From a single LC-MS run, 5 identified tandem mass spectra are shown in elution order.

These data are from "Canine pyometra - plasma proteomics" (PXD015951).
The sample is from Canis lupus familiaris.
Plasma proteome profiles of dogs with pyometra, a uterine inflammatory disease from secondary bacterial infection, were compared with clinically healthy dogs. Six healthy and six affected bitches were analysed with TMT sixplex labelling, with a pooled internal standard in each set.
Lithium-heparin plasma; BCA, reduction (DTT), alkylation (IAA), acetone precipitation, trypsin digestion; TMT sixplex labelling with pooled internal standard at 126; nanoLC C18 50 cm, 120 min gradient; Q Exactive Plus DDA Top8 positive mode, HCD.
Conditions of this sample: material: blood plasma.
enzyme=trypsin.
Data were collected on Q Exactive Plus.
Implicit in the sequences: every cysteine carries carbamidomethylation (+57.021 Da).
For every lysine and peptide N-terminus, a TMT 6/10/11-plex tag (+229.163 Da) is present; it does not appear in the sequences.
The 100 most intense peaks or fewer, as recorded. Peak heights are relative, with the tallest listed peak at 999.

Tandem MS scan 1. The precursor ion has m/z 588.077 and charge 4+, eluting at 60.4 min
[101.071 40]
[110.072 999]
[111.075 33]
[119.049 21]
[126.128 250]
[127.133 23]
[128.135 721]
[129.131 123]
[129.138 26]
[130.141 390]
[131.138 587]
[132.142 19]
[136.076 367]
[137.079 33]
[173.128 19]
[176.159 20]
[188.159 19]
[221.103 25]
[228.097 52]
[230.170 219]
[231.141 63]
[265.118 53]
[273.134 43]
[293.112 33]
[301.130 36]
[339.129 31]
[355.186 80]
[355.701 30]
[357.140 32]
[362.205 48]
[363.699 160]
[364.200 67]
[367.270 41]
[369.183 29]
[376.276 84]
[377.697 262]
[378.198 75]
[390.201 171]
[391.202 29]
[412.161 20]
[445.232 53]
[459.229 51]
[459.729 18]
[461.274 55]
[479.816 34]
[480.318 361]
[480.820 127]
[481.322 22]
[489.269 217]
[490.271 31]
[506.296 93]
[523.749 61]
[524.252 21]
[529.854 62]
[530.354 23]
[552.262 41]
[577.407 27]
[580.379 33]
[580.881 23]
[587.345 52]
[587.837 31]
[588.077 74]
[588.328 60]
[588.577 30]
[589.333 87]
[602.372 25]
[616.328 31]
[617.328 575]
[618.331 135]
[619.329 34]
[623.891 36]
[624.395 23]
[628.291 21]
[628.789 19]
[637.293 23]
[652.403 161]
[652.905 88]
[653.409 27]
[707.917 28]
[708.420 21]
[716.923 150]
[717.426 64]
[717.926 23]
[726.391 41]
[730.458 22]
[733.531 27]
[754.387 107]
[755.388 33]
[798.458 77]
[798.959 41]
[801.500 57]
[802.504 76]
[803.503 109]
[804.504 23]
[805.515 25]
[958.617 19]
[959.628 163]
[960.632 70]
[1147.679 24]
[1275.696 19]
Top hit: CVQHYEGSTVPEKK (99%)
Formula: C95[13C]12H172N23[15N]3O30S
Share of listed intensity explained: 84%
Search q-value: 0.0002
Observed mass: 2348.279 Da
Residues whose order the peaks leave open: P11-E12
Peak identities: 376.28 is y(1); 733.53 is y(2); 367.27 is y(2) 2+; 959.63 is y(4); 480.32 is y(4) 2+; 529.85 is y(5) 2+; 580.38 is y(6) 2+; 623.89 is y(7) 2+; 652.40 is y(8) 2+; 716.92 is y(9) 2+; 798.46 is y(10) 2+; 390.20 is b(1); 489.27 is b(2); 617.33 is b(3); 754.39 is b(4); 377.70 is b(4) 2+; 459.23 is b(5) 2+; 523.75 is b(6) 2+; 552.26 is b(7) 2+; 707.92 is y(9)-H2O 2+; 369.18 is b(4)-NH3 2+; 637.29 is b(9)-H2O 2+; 362.21 is a(1); 461.27 is a(2); 726.39 is a(4); 588.08 is prec 4+; 265.12 is int YE-CO; 273.13 is int HY-CO; 293.11 is int YE; 301.13 is int HY; 101.07 is immonium Q; 110.07 is immonium H; 136.08 is immonium Y; 230.17 is tag ion; 126.13 is reporter ion; 127.13 is reporter ion; 128.14 is reporter ion; 129.13 is reporter ion; 129.14 is reporter ion; 130.14 is reporter ion; 131.14 is reporter ion; 111.08 is immonium H iso1; 132.14 is reporter ion iso1; 137.08 is immonium Y iso1; 378.20 is b(4) 2+ iso1; 391.20 is b(1) iso1; 459.73 is b(5) 2+ iso1; 480.82 is y(4) 2+ iso1; 481.32 is y(4) 2+ iso2; 490.27 is b(2) iso1; 524.25 is b(6) 2+ iso1; 530.35 is y(5) 2+ iso1; 580.88 is y(6) 2+ iso1; 588.33 is prec 4+ iso1; 588.58 is prec 4+ iso2; 618.33 is b(3) iso1; 619.33 is b(3) iso2; 624.40 is y(7) 2+ iso1; 652.91 is y(8) 2+ iso1; 653.41 is y(8) 2+ iso2; 708.42 is y(9)-H2O 2+ iso1; 717.43 is y(9) 2+ iso1; 717.93 is y(9) 2+ iso2; 755.39 is b(4) iso1; 798.96 is y(10) 2+ iso1; 960.63 is y(4) iso1

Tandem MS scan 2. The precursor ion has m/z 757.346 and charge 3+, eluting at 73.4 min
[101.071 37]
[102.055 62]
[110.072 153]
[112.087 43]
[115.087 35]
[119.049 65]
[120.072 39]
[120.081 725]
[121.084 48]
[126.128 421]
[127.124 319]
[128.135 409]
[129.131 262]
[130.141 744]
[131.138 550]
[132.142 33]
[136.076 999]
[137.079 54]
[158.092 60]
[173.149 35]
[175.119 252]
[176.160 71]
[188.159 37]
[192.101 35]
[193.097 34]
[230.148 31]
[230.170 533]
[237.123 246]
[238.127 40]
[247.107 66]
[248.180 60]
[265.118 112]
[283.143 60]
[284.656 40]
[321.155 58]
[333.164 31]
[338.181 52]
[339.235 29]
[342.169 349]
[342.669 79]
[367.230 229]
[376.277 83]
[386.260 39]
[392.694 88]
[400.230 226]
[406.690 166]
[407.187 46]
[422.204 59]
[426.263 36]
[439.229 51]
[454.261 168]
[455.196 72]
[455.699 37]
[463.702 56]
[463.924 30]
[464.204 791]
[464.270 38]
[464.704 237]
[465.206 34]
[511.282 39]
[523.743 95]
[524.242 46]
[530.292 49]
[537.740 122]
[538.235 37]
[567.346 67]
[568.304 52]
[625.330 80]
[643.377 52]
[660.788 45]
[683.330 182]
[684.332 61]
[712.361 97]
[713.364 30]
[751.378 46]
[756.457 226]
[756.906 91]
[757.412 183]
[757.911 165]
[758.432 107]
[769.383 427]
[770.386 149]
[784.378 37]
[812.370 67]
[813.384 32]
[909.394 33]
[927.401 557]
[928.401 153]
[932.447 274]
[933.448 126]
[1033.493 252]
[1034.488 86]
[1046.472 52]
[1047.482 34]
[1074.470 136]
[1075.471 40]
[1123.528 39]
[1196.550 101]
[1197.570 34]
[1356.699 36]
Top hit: HSGGDEDFYTYGSSVTYR (99%)
Formula: C97[13C]4H141N24[15N]O35
Share of listed intensity explained: 83%
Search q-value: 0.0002
Observed mass: 2269.016 Da
Residues whose order the peaks leave open: S14-V15
Peak identities: 175.12 is y(1); 338.18 is y(2); 439.23 is y(3); 625.33 is y(5); 712.36 is y(6); 769.38 is y(7); 932.45 is y(8); 1033.49 is y(9); 1196.55 is y(10); 367.23 is b(1); 454.26 is b(2); 511.28 is b(3); 568.30 is b(4); 284.66 is b(4) 2+; 683.33 is b(5); 342.17 is b(5) 2+; 812.37 is b(6); 406.69 is b(6) 2+; 927.40 is b(7); 464.20 is b(7) 2+; 1074.47 is b(8); 537.74 is b(8) 2+; 158.09 is y(1)-NH3; 321.16 is y(2)-NH3; 422.20 is y(3)-NH3; 751.38 is y(7)-H2O; 333.16 is b(5)-H2O 2+; 909.39 is b(7)-H2O; 455.20 is b(7)-H2O 2+; 660.79 is b(10)-H2O 2+; 339.24 is a(1); 426.26 is a(2); 784.38 is a(6); 1046.47 is a(8); 237.12 is int YT-CO; 247.11 is int YT-H2O; 265.12 is int YT; 102.06 is immonium E; 110.07 is immonium H; 112.09 is immonium R-NH3; 120.08 is immonium F; 136.08 is immonium Y; 230.17 is tag ion; 126.13 is reporter ion; 127.12 is reporter ion; 128.14 is reporter ion; 129.13 is reporter ion; 130.14 is reporter ion; 131.14 is reporter ion; 121.08 is immonium F iso1; 132.14 is reporter ion iso1; 137.08 is immonium Y iso1; 238.13 is int YT-CO iso1; 342.67 is b(5) 2+ iso1; 455.70 is b(7)-H2O 2+ iso1; 464.70 is b(7) 2+ iso1; 465.21 is b(7) 2+ iso2; 684.33 is b(5) iso1; 713.36 is y(6) iso1; 770.39 is y(7) iso1; 928.40 is b(7) iso1; 933.45 is y(8) iso1; 1034.49 is y(9) iso1; 1047.48 is a(8) iso1; 1075.47 is b(8) iso1

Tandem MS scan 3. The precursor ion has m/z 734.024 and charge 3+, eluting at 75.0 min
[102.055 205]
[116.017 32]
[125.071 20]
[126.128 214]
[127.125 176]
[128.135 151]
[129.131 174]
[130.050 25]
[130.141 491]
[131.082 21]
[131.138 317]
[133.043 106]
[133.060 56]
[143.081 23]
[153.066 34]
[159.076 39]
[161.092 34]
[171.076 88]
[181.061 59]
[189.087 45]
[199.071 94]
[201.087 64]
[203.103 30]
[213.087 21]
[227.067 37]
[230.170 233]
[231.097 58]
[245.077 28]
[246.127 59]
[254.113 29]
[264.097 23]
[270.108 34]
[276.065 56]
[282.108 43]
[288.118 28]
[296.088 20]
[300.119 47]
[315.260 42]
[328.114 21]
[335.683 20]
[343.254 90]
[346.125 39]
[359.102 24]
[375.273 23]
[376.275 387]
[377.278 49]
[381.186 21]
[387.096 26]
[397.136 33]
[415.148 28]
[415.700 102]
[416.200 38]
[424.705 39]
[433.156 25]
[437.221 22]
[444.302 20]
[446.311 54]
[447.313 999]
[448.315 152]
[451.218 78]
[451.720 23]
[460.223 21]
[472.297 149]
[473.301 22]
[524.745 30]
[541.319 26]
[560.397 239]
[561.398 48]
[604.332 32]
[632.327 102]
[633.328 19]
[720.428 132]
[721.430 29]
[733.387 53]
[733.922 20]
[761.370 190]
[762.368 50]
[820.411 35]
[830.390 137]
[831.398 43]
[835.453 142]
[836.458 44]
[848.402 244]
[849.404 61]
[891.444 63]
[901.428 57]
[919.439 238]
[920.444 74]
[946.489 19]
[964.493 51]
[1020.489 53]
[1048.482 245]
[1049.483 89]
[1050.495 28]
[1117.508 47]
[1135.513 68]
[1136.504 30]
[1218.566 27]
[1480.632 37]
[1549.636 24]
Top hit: IECESAESTEDCIAK (99%)
Formula: C84[13C]8H152N20[15N]2O35S2
Share of listed intensity explained: 85%
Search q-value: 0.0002
Observed mass: 2199.050 Da
Residues whose order the peaks leave open: none
Peak identities: 376.28 is y(1); 447.31 is y(2); 560.40 is y(3); 720.43 is y(4); 835.45 is y(5); 964.49 is y(6); 343.25 is b(1); 472.30 is b(2); 632.33 is b(3); 761.37 is b(4); 848.40 is b(5); 919.44 is b(6); 1048.48 is b(7); 1135.51 is b(8); 1480.63 is b(11); 946.49 is y(6)-H2O; 830.39 is b(5)-H2O; 901.43 is b(6)-H2O; 1117.51 is b(8)-H2O; 315.26 is a(1); 444.30 is a(2); 604.33 is a(3); 820.41 is a(5); 891.44 is a(6); 1020.49 is a(7); 131.08 is int SA-CO; 159.08 is int SA; 161.09 is int ST-CO; 171.08 is int ST-H2O; 189.09 is int ST; 201.09 is int AE; 203.10 is int TE-CO; 213.09 is int TE-H2O; 227.07 is int ED-H2O; 231.10 is int TE; 245.08 is int ED; 270.11 is int ESA-H2O; 276.07 is int DC; 288.12 is int ESA; 328.11 is int TED-H2O; 346.13 is int TED; 433.16 is int STED; 102.06 is immonium E; 133.04 is immonium C(cam); 230.17 is tag ion; 126.13 is reporter ion; 127.13 is reporter ion; 128.14 is reporter ion; 129.13 is reporter ion; 130.14 is reporter ion; 131.14 is reporter ion; 377.28 is y(1) iso1; 448.32 is y(2) iso1; 473.30 is b(2) iso1; 561.40 is y(3) iso1; 633.33 is b(3) iso1; 721.43 is y(4) iso1; 762.37 is b(4) iso1; 831.40 is b(5)-H2O iso1; 836.46 is y(5) iso1; 849.40 is b(5) iso1; 920.44 is b(6) iso1; 1049.48 is b(7) iso1; 1050.50 is b(7) iso2

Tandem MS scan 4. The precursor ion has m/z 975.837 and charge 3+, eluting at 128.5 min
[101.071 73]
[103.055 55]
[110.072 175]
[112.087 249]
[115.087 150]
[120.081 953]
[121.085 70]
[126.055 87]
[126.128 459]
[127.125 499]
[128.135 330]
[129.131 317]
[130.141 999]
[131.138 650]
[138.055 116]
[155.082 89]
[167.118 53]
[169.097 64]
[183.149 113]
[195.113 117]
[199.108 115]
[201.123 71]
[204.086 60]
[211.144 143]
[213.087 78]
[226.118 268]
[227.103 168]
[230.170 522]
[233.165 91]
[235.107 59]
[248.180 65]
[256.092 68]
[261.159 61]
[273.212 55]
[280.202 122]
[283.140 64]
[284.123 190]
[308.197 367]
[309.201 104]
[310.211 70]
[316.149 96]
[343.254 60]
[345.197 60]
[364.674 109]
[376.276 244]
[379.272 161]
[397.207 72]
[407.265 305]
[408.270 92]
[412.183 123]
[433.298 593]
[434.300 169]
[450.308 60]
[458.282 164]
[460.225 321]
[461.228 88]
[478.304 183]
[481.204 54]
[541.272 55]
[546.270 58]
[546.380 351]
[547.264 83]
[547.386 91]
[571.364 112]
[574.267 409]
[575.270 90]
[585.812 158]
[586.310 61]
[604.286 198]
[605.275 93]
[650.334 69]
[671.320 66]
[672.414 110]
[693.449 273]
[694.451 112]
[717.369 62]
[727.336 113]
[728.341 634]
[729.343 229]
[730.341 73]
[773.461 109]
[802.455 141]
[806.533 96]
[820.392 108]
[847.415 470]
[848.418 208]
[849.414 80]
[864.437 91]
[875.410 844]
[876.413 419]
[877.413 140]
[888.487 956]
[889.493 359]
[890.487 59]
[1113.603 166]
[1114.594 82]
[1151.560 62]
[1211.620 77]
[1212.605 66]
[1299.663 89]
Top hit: LDLTTDPQGESLDVSFLFLGPM(ox)ER (90%)
Formula: C127[13C]4H206N29[15N]O43S
Share of listed intensity explained: 44%
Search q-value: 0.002
Observed mass: 2924.489 Da
Residues whose order the peaks leave open: P7-Q8, G9-E10, S11-V14, S15-L19, G20-R24
Peak identities: 605.28 is y(5); 1212.61 is y(10); 343.25 is b(1); 458.28 is b(2); 571.36 is b(3); 672.41 is b(4); 773.46 is b(5); 888.49 is b(6); 1113.60 is b(8); 1299.66 is b(10); 541.27 is y(5)-CH4SO; 847.42 is y(7)-H2O; 283.14 is int PQG; 316.15 is int SLD; 412.18 is int PQGE; 101.07 is immonium Q; 112.09 is immonium R-NH3; 120.08 is immonium F; 230.17 is tag ion; 126.13 is reporter ion; 127.13 is reporter ion; 128.14 is reporter ion; 129.13 is reporter ion; 130.14 is reporter ion; 131.14 is reporter ion; 121.09 is immonium F iso1; 848.42 is y(7)-H2O iso1; 849.41 is y(7)-H2O iso2; 889.49 is b(6) iso1

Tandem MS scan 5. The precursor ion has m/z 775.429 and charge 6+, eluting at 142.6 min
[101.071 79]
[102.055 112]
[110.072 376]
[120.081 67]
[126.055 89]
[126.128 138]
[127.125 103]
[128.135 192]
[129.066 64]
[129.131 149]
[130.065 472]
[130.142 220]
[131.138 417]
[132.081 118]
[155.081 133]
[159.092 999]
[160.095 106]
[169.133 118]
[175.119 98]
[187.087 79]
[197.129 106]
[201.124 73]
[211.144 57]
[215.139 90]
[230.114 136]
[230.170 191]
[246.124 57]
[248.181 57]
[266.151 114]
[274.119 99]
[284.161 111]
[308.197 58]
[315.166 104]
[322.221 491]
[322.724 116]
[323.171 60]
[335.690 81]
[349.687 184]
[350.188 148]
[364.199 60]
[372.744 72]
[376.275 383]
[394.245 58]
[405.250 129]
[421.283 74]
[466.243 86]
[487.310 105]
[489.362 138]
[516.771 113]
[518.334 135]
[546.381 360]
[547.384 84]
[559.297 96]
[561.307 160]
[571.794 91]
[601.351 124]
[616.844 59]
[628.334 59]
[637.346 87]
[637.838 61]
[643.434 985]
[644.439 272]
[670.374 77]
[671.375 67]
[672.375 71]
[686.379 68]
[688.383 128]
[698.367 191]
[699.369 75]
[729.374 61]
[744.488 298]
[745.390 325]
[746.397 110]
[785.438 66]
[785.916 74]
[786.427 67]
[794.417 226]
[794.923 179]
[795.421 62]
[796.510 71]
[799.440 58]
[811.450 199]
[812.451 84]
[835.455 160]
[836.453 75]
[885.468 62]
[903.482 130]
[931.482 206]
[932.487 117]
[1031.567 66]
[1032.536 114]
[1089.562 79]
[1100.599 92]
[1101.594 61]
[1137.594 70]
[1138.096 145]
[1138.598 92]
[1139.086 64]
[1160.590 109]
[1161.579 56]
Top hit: SGLNSGWTQLSNLLEVTGAESLPPPLLSTEPVSWITPGLK (90%)
Formula: C206[13C]8H342N48[15N]2O64
Share of listed intensity explained: 59%
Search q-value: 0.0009
Observed mass: 4646.530 Da
Residues whose order the peaks leave open: S1-L3, G6-W7, L10-I35
Peak identities: 376.28 is y(1); 489.36 is y(2); 546.38 is y(3); 643.43 is y(4); 322.22 is y(4) 2+; 744.49 is y(5); 372.74 is y(5) 2+; 487.31 is b(3); 601.35 is b(4); 688.38 is b(5); 931.48 is b(7); 1032.54 is b(8); 1160.59 is b(9); 670.37 is b(5)-H2O; 129.07 is int GA; 155.08 is int PG; 169.13 is int PV-CO; 197.13 is int PV; 201.12 is int LS; 211.14 is int LP; 215.14 is int IT; 230.11 is int TQ; 246.12 is int SW-CO; 266.15 is int PVS-H2O; 274.12 is int SW; 284.16 is int PVS; 308.20 is int LPP; 315.17 is int LNS; 405.25 is int LPPP; 421.28 is int PPLL; 518.33 is int PPPLL; 101.07 is immonium Q; 102.06 is immonium E; 159.09 is immonium W; 230.17 is tag ion; 126.13 is reporter ion; 127.13 is reporter ion; 128.14 is reporter ion; 129.13 is reporter ion; 130.14 is reporter ion; 131.14 is reporter ion; 160.10 is immonium W iso1; 322.72 is y(4) 2+ iso1; 547.38 is y(3) iso1; 644.44 is y(4) iso1; 671.38 is b(5)-H2O iso1; 932.49 is b(7) iso1